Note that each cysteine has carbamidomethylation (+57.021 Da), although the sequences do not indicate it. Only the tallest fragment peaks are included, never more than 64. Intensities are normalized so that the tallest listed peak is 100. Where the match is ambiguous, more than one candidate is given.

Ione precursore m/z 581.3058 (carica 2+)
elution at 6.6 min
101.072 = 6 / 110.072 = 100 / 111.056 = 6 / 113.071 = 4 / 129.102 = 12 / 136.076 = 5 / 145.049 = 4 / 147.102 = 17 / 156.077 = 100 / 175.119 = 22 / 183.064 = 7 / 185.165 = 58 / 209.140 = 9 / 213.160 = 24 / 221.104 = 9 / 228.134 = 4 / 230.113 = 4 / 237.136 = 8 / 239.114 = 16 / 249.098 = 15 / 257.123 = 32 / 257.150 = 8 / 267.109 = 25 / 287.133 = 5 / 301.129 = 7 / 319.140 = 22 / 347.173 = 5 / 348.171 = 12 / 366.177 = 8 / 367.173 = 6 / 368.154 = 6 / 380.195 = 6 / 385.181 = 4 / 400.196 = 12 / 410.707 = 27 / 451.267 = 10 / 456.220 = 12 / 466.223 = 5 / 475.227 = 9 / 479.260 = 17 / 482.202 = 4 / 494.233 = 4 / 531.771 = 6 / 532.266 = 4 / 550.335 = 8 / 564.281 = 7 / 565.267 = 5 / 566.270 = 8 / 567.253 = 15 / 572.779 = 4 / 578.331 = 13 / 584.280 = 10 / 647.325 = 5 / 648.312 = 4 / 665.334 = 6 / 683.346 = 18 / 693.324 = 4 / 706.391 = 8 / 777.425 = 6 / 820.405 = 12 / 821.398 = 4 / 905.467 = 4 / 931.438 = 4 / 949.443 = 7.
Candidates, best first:
- VIEHVQAQTH | near certain
Molecular formula: C50H80N16O16; Precursor mass error: +2.8 ppm; Matched intensity: 76%; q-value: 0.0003; Organism: Chlamydomonas reinhardtii; Cleavage: one end was not made by the enzyme
Peak assignments:
- y1 +H, 156.077
- y2 +T, 257.123
- y3 +Q, 385.181
- y4 +A, 456.220
- y5 +Q, 584.280
- y6 +V, 683.346
- y7 +H, 820.405
- y7^2, 410.707
- y8 +E, 949.443
- y8^2, 475.227
- y9^2 +I, 531.771
- b2 +VI, 213.160
- b4 +EH, 479.260
- b5 +V, 578.331
- b6 +Q, 706.391
- b7 +A, 777.425
- y2-H2O, 239.114
- y3-H2O, 367.173
- y3-NH3, 368.154
- y5-H2O, 566.270
- y5-NH3, 567.253
- y6-H2O, 665.334
- y8-H2O, 931.438
- y8-H2O^2, 466.223
- a2, 185.165
- a4, 451.267
- a5, 550.335
- int. HV-CO, 209.140
- int. VQ, 228.134
- int. QT, 230.113
- int. HV, 237.136
- int. EH-H2O, 249.098
- int. EH, 267.109
- int. EHV, 366.177
- int. IEH, 380.195
- int. EHVQ, 494.233
- Q immonium, 101.072
- H immonium, 110.072

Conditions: Sample organism: Chlamydomonas reinhardtii. Sample conditions: strain: 21gr (CC-1690, mt+); genotype: wild type; material: cilia. Digestion of the proteins employed trypsin. How were the spectra acquired? On Q Exactive HF, using HCD.